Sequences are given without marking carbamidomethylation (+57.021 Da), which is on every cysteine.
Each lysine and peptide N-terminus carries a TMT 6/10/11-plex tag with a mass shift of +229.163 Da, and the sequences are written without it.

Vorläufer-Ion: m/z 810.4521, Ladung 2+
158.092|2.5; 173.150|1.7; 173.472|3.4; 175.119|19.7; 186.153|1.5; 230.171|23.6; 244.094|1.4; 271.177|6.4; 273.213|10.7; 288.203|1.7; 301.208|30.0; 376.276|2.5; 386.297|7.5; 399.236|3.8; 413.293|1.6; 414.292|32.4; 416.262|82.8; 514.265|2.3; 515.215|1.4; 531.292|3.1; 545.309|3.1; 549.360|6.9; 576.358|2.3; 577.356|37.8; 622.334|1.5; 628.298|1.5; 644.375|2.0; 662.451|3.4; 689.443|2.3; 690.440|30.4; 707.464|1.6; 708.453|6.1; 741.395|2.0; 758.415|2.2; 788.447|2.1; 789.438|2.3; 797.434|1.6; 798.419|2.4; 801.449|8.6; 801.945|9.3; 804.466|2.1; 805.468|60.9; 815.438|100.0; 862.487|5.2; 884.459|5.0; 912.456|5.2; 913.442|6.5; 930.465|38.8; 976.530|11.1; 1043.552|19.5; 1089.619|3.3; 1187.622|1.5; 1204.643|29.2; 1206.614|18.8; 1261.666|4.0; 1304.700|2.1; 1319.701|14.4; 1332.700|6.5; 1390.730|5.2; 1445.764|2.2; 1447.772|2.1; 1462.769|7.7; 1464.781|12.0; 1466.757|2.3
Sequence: ALYLN[Deamidated]GNLDGALR
Confidence: 99%
Elemental formula: C69[13C]4H119N18[15N]O22
Bond coverage: 12 of 12
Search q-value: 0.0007
Measured neutral mass: 1618.890 Da
Stretches of unproven order: none
Peak labels: 158.092 is y1-NH3; 175.119 is y1; 230.171 is whole tag; 244.094 is internal DGA; 271.177 is y2-NH3; 273.213 is a1; 288.203 is y2; 301.208 is b1; 386.297 is a2; 399.236 is y4-NH3; 414.292 is b2; 416.262 is y4; 514.265 is y5-NH3; 531.292 is y5; 549.360 is a3; 577.356 is b3; 644.375 is y6; 690.440 is b4; 741.395 is y7-NH3; 758.415 is y7; 788.447 is b5-NH3; 797.434 is y8-H2O; 798.419 is y8-NH3; 801.449 is p-H2O++; 801.945 is p-NH3++; 805.468 is b5; 815.438 is y8; 862.487 is b6; 912.456 is y9-H2O; 913.442 is y9-NH3; 930.465 is y9; 976.530 is b7; 1043.552 is y10; 1089.619 is b8; 1187.622 is b9-NH3; 1204.643 is b9; 1206.614 is y11; 1261.666 is b10; 1304.700 is a11; 1319.701 is y12; 1332.700 is b11

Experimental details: Derived from Chlamydomonas reinhardtii. Sample conditions: material: extracellular vesicles from culture medium. Peptides were generated by digestion with trypsin. The measurements used Orbitrap Fusion as the mass spectrometer and HCD for fragmentation.